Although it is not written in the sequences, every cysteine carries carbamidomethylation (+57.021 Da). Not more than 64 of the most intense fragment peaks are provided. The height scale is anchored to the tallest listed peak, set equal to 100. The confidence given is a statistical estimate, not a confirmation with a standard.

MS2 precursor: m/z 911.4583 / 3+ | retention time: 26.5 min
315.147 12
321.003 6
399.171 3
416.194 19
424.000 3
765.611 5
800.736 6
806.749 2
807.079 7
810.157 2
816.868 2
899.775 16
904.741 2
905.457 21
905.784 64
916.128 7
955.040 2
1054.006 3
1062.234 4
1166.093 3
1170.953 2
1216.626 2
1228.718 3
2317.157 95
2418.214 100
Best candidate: WQTPLTFLAGNANPNKDVPETMCK (0.60)
Fragment assignments: b2+ 315.147; b3-NH3+ 399.171; b3+ 416.194; p-H2O+++ 905.457; p-NH3+++ 905.784; y19++ 1054.006; y21+ 2317.157; y22+ 2418.214

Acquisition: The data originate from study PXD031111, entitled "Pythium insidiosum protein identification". The sample was sourced from Pythium sp. PV So7. Experimental condition: strain: Pi-S; material: cell-free culture filtrate; medium: Sabouraud dextrose broth; time: 7 days; treatment: 37 °C (body temperature). The peptides result from digestion with trypsin. Instrument used: Bruker Daltonics micrOTOF series.